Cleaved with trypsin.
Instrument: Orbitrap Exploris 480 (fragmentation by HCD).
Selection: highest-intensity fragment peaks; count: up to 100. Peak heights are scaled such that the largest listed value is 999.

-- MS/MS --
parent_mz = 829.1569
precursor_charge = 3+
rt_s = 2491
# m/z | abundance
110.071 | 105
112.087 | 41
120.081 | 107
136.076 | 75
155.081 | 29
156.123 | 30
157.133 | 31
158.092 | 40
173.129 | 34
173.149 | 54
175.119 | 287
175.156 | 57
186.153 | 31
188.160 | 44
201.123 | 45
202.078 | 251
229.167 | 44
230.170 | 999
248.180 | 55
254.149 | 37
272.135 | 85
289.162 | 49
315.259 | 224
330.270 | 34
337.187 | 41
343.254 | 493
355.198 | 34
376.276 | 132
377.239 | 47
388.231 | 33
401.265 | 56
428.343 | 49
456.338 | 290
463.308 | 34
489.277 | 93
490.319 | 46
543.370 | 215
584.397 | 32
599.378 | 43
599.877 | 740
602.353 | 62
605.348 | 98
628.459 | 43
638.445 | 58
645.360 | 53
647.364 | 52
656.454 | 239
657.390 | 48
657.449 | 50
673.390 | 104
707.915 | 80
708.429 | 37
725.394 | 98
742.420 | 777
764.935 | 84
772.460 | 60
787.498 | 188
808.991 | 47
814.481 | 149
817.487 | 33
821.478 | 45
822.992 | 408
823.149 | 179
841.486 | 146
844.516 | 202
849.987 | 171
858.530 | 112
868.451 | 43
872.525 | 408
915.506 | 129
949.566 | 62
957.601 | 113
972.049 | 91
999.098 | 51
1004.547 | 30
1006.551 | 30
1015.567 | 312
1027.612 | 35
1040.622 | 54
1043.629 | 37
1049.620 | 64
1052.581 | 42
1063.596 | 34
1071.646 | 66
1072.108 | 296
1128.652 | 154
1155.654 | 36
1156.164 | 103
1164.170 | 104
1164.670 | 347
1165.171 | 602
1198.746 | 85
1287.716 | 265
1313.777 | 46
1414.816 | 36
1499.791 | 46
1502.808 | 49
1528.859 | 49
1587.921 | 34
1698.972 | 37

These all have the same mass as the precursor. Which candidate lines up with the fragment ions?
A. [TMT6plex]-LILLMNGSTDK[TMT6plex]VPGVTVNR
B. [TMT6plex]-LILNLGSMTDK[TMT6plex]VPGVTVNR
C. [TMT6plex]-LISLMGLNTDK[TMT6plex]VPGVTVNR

C.

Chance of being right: 99%
Annotation:
230.17 intact tag
742.42 y7
599.88 y9^2+
343.25 b1
822.99 b11^2+
872.53 b12^2+
1015.57 y17^2+
1072.11 y18^2+
456.34 b2
175.12 y1
1287.72 b10
656.45 b4
315.26 a1
543.37 b3
844.52 b6
787.50 b5
823.15 prec-H2O^3+
849.99 y14^2+
814.48 b11-NH3^2+
841.49 y8
915.51 y15^2+
957.60 b7
725.39 y7-NH3
489.28 y4
972.05 y16^2+
272.14 y2-NH3
1198.75 y9
764.94 y12^2+
707.92 y11^2+
1071.65 b8
1049.62 b16^2+
949.57 b14^2+
638.45 b4-H2O
1040.62 b16-H2O^2+
999.10 b15^2+
1528.86 y12
428.34 a2
289.16 y2
657.39 y10^2+
1313.78 y10
201.12 internal-IS
821.48 y13^2+
628.46 a4
112.09 R-NH3 immonium
158.09 y1-NH3
254.15 internal-VPG
1698.97 y14
1414.82 y11
1155.65 b9-NH3
173.13 internal-IS-CO
1063.60 y18-NH3^2+
355.20 internal-PGVT
388.23 y3
155.08 internal-PG